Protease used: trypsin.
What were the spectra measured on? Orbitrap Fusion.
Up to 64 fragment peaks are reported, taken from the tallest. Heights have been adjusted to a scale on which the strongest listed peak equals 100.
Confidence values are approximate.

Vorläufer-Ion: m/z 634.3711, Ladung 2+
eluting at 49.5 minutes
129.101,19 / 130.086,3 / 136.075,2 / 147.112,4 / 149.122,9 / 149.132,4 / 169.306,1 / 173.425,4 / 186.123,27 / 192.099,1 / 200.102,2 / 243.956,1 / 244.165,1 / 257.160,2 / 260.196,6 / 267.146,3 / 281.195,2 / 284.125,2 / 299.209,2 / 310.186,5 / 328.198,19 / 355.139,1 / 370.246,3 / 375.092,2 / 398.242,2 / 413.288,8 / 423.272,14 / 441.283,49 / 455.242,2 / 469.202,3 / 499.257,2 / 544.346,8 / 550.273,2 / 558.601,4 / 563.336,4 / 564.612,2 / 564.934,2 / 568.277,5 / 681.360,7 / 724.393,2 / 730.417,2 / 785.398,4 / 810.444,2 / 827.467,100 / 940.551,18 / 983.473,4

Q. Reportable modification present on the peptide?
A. No.

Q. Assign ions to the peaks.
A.
  129.101 y1-H2O
  130.086 y1-NH3
  147.112 y1
  186.123 int GK
  200.102 b3
  257.160 int AGK
  260.196 y2
  284.125 int PAD
  299.209 int GKI
  310.186 b4-H2O
  328.198 b4
  370.246 int AGKI
  398.242 int GQVI
  413.288 a5
  423.272 b5-H2O
  441.283 b5
  455.242 b10++
  469.202 int PADGQ
  544.346 y5
  563.336 y11++
  568.277 int PADGQV
  724.393 b8
  730.417 y7
  810.444 y8-NH3
  827.467 y8
  940.551 y9

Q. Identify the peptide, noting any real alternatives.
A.
  AAGKIPADGQVIK [99%]